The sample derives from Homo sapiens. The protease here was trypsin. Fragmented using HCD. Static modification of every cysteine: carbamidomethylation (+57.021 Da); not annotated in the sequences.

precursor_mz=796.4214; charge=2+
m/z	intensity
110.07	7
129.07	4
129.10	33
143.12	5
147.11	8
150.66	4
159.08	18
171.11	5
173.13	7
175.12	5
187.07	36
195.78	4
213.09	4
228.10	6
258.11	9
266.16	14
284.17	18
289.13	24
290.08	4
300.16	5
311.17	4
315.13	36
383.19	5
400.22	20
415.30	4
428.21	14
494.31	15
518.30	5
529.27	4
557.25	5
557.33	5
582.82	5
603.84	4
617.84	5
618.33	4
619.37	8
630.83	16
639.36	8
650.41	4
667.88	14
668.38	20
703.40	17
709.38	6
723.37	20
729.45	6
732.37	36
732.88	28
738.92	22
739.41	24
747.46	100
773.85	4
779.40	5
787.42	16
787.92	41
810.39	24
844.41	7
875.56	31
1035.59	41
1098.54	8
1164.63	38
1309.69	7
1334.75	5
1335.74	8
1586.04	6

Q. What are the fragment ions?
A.
| m/z | ion |
|---|---|
| 110.07 | imm H |
| 129.07 | int AG |
| 129.10 | y1-18 |
| 143.12 | int GL-28 |
| 147.11 | y1 |
| 159.08 | a2 |
| 171.11 | int GL |
| 187.07 | b2 |
| 258.11 | b3 |
| 266.16 | y2-18 |
| 284.17 | y2 |
| 289.13 | int CK |
| 290.08 | int EC |
| 300.16 | int GLE |
| 315.13 | b4 |
| 400.22 | a5 |
| 428.21 | b5 |
| 494.31 | y4 |
| 518.30 | y8^2 |
| 529.27 | a6 |
| 557.25 | b6 |
| 582.82 | y9^2 |
| 639.36 | y10^2 |
| 650.41 | y5 |
| 667.88 | y11^2 |
| 668.38 | y11^2 iso1 |
| 703.40 | y12^2 |
| 723.37 | b13^2 |
| 738.92 | y13^2 |
| 739.41 | y13^2 iso1 |
| 747.46 | y6 |
| 787.42 | parent-18^2 |
| 787.92 | parent-17^2 |
| 875.56 | y7 |
| 1035.59 | y8 |
| 1098.54 | b10 |
| 1164.63 | y9 |
| 1334.75 | y11 |
| 1335.74 | y11 iso1 |

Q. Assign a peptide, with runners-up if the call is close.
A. DAAGLECKPRPLHK (confident, 99%)

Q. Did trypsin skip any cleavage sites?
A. There are none.

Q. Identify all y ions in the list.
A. y1, y2, y4, y5, y6, y7, y8, y9, y10, y11, y12 and y13.

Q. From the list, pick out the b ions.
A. b2, b3, b4, b5, b6, b10 and b13.